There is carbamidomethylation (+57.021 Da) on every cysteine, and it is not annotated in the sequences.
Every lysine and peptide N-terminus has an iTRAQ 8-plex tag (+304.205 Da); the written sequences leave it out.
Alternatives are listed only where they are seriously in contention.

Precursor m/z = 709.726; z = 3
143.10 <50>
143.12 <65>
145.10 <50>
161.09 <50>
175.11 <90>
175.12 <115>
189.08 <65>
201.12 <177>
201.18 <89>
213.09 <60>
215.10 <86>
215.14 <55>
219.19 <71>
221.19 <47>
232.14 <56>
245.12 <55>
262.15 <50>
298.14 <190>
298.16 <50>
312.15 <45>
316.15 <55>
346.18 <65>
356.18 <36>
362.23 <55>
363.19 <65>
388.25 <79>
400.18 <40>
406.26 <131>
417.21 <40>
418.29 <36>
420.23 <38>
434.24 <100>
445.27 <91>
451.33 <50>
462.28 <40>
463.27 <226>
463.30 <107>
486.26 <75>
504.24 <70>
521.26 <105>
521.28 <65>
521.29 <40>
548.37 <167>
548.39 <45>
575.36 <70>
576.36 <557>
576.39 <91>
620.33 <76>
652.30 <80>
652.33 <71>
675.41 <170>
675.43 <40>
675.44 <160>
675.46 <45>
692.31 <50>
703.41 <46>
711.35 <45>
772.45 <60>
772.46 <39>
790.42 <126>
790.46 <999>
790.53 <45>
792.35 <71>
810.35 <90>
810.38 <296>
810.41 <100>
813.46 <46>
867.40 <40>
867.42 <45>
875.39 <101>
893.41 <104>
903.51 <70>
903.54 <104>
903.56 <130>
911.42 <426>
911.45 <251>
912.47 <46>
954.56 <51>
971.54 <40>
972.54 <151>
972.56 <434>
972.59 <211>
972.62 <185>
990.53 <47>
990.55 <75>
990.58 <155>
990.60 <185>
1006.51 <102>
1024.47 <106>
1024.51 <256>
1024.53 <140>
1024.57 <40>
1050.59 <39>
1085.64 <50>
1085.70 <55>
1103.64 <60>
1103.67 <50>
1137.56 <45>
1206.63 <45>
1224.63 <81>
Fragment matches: 175.12 -> y1; 201.12 -> int IS; 245.12 -> y2-NH3; 262.15 -> y2; 298.14 -> int DIS-H2O; 316.15 -> int DIS; 346.18 -> y3-NH3; 363.19 -> y3; 406.26 -> b1; 417.21 -> y4-NH3; 434.24 -> y4; 445.27 -> b2-H2O; 463.27 -> b2; 504.24 -> y5-NH3; 521.28 -> y5; 548.37 -> a3; 576.36 -> b3; 652.30 -> y6; 675.43 -> b4; 692.31 -> y7-NH3; 772.45 -> b5-H2O; 790.46 -> b5; 792.35 -> y8-H2O; 810.38 -> y8; 893.41 -> y9-H2O; 903.54 -> b6; 911.42 -> y9; 972.56 -> b7-H2O; 990.58 -> b7; 1006.51 -> y10-H2O; 1024.51 -> y10; 1085.64 -> b8-H2O; 1103.67 -> b8; 1206.63 -> y12-H2O; 1224.63 -> y12
Proposed sequence: TGIVDISILTTGMSATSR (very high)
Monoisotopic mass: 2126.1560 Da
Explained intensity: 53%
Observed mass: 2126.156 Da
Order taken from the database: T11-G12

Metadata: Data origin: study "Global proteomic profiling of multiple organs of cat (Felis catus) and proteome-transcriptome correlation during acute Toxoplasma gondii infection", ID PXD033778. The biological source of the sample is Felis catus. Digested with trypsin. Analysis was carried out on TripleTOF 5600.